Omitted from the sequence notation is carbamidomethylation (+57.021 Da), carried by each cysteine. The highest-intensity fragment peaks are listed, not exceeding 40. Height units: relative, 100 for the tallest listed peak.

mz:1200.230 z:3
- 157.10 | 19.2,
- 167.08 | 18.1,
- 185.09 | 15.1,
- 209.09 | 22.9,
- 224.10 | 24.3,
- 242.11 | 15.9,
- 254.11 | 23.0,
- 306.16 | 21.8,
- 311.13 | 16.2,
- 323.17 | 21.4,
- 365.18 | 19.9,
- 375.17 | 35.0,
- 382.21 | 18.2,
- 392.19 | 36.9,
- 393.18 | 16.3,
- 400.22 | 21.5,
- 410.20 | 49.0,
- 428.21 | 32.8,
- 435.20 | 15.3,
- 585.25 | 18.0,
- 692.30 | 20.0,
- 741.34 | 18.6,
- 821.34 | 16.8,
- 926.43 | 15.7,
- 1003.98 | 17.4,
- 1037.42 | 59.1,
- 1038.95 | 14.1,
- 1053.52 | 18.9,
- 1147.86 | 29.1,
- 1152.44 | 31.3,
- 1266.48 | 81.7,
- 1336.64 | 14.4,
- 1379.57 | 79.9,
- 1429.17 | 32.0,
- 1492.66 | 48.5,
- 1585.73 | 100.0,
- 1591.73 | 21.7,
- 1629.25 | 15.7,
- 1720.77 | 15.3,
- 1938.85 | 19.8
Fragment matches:
157.10  b2
167.08  int(PS-18)
185.09  int(PS)
224.10  int(GPS-18)
242.11  int(GPS)
306.16  y2
323.17  b4-18
400.22  a5
410.20  b5-18
428.21  b5
435.20  y3
585.25  int(PSSPTD)
692.30  y5
741.34  b8
821.34  y6
926.43  b10
1003.98  b20(2+)
1037.42  y8
1053.52  b21(2+)
1147.86  y31(3+)
1152.44  y9
1266.48  y10
1336.64  y23(2+)
1379.57  y11
1429.17  y25(2+)
1492.66  y12
1585.73  y28(2+)
1591.73  y13
1629.25  y29(2+)
1720.77  y14
1938.85  y16
Proposed peptide: VGPSSPTDGQAALVELHSMEVILNDSEEQEEMR selected as M+1
Confidence in the match: 90%
Modified residues: none
Intensity explained: 82%
Taxon: Homo sapiens
Observed mass: 3597.668 Da (M+1 peak)
Order not shown by the fragments: V1-G2, P3-S4, P6-D8, G9-Q10, A11-H17, S18-M19, S26-E27, Q29-E30, M32-R33

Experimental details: Sample: Homo sapiens. Fragmentation was carried out by HCD.